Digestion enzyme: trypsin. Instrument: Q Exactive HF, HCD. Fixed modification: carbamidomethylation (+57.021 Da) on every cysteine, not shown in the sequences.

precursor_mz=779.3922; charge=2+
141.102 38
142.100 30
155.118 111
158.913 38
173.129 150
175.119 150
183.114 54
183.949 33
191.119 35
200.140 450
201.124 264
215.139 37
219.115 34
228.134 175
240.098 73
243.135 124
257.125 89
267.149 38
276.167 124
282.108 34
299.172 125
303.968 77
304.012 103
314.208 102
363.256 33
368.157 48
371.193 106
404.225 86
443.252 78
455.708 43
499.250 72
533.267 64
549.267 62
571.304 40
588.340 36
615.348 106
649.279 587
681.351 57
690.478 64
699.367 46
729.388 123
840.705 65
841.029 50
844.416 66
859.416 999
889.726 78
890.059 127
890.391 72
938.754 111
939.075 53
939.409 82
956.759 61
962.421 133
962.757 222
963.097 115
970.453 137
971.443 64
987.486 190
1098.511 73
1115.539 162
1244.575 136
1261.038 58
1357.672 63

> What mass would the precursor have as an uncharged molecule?
M = (m/z − 1.00728) × 2 = 1556.770 Da.

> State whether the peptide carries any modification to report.
No, none.

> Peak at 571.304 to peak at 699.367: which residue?
The difference is 128.063, which corresponds to glutamine (Q), residue mass 128.059.

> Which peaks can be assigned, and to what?
a2 = 173.13; y1 = 175.12; b2-H2O = 183.11; b2 = 201.12; LE-CO internal = 215.14; LE internal = 243.14; QQ internal = 257.13; b3 = 314.21; LEQ internal = 371.19; b4 = 443.25; LEQQ internal = 499.25; y9-H2O++ = 549.27; b5 = 571.30; y5 = 649.28; b6-H2O = 681.35; b6 = 699.37; y7 = 859.42; y8-NH3 = 970.45; y8 = 987.49; y9-NH3 = 1098.51; y9 = 1115.54; y10 = 1244.58; y11 = 1357.67

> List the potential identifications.
  TVLEQQPIPMMDR (prob. 0.99)